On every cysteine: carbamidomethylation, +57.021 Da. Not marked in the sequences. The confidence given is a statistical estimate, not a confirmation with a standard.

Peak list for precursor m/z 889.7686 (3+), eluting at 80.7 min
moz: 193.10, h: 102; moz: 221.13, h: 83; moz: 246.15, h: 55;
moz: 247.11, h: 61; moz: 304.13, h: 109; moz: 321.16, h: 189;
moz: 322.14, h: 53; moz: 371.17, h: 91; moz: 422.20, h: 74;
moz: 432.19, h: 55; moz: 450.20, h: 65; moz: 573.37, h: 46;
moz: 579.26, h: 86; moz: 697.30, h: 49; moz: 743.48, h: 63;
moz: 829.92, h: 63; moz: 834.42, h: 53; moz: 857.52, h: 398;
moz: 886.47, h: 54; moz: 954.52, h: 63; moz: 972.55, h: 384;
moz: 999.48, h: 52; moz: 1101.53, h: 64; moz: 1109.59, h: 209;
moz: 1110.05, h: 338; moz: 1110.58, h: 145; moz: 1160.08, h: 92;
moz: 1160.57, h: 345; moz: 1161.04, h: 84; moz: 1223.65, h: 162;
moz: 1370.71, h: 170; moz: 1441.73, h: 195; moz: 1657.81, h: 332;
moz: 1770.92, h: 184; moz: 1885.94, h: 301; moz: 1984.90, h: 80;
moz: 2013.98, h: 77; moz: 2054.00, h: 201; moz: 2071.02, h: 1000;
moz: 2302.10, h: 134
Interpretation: GAGYTFGQDISEAFNHN[+0.9840]NGLTLIAR
Certainty: good
Competing matches: GAGYTFGQDISEAFNHNN[+0.9840]GLTLIAR (speculative)
Modified residues: deamidation on N17 | Molecular formula: C117H175N33O39 | Mass error: +4.3 ppm | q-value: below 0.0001 | Organism: Sordaria macrospora | Stretches of unproven order: G1-Y4, S11-E12, G19-L20, T21-I23, A24-R25
Assignments (best match): 246.15 (y2) | 422.20 (a5) | 432.19 (b5-H2O) | 450.20 (b5) | 573.37 (y5) | 579.26 (b6-H2O) | 743.48 (y7) | 857.52 (y8) | 954.52 (y9-H2O) | 972.55 (y9) | 1109.59 (y10) | 1160.08 (y21²⁺) | 1223.65 (y11) | 1370.71 (y12) | 1441.73 (y13) | 1657.81 (y15) | 1770.92 (y16) | 1885.94 (y17) | 2013.98 (y18) | 2054.00 (y19-NH3) | 2071.02 (y19) | 2302.10 (y21-NH3)

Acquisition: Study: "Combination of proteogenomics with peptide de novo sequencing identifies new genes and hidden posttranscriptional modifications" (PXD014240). This one is from Sordaria macrospora. Recorded for this sample: strain: R19027 (wild type); genotype: wild type; genome: PRJNA391581; material: mycelium; time: 7 days; medium: BMM liquid medium; method: trypsin digestion, pH 8. Protease used: trypsin.